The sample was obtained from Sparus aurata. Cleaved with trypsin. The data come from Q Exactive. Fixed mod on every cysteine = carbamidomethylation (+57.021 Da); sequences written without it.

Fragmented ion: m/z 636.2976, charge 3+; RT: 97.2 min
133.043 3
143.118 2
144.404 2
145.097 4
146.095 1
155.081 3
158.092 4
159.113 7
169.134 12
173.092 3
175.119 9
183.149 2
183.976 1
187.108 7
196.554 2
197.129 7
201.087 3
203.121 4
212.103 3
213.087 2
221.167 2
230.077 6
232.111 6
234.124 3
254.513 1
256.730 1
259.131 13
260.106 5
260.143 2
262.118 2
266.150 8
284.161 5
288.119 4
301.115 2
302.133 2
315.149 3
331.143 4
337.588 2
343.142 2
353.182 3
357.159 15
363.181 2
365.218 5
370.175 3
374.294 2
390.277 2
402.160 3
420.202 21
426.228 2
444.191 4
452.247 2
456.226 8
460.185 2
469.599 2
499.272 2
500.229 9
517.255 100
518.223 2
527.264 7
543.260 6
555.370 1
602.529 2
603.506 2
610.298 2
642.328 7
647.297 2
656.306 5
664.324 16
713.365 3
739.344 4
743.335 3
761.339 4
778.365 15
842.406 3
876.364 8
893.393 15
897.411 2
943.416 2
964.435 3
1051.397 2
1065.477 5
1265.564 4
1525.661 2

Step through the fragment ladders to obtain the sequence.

Precursor neutral mass is 1905.871 Da (m/z 636.2976, charge state 3+).

We read the y series from the C-terminus, starting from water plus a proton (19.018):
y1 175.119: +156.101 = R
y3 363.181: +188.062 = maybe G + M, or S + T; order not shown
y4 420.202: +57.021 = G
y5 517.255: +97.053 = P
y6 664.324: +147.069 = F
y7 778.365: +114.041 = N
y8 893.393: +115.028 = D
y9 964.435: +71.042 = A
y10 1065.477: +101.042 = T
y12 1265.564: +200.087 = maybe A + E; order not shown
Subtract the last y ion from the whole peptide (MH+): 641.31 = a gap of unknown composition

b-ion series, N-terminus onward, starting at 1.007 (a proton):
b2 187.108: +186.101 = maybe S + V; order not shown
b3 284.161: +97.053 = P
b5 543.260: +259.099 = maybe C(+57.02) + V, or M + Q; order not shown
b6 642.328: +99.068 = V
b7 713.365: +71.037 = A
b8 842.406: +129.041 = E

Partial sequence: {186.101}P{259.099}VAETADNFPG{188.062}R.

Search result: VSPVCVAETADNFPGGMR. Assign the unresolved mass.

Gap 186.101 -> VS (186.100)
Gap 259.099 -> VC[Carbamidomethyl] (259.099)
Gap 188.062 -> GM (188.062)
Calculated mass 1905.871 Da; observed 1905.871 Da.

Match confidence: 99%
Identified fragments: 133.043: imm. C(cam), 145.097: internal-TA-CO, 155.081: internal-PG, 158.092: y1-NH3, 159.113: a2, 169.134: internal-PV-CO, 173.092: internal-TA, 175.119: y1, 187.108: b2, 197.129: internal-PV, 201.087: internal-AE, 212.103: internal-PGG, 230.077: internal-DN, 232.111: internal-VC-CO, 234.124: internal-NF-CO, 259.131: y5++, 260.106: internal-VC, 262.118: internal-NF, 266.150: b3-H2O, 284.161: b3, 288.119: internal-TAD, 301.115: internal-ADN, 302.133: internal-AET, 331.143: internal-CVA, 343.142: internal-PGGM, 357.159: internal-PVC, 363.181: y3, 365.218: b4-H2O, 402.160: internal-TADN, 420.202: y4, 444.191: internal-SPVC, 456.226: internal-PVCV, 460.185: internal-CVAE, 500.229: y5-NH3, 517.255: y5, 527.264: internal-PVCVA, 543.260: b5, 642.328: b6, 647.297: y6-NH3, 656.306: internal-PVCVAE, 664.324: y6, 713.365: b7, 761.339: y7-NH3, 778.365: y7, 842.406: b8, 876.364: y8-NH3, 893.393: y8, 964.435: y9, 1065.477: y10, 1265.564: y12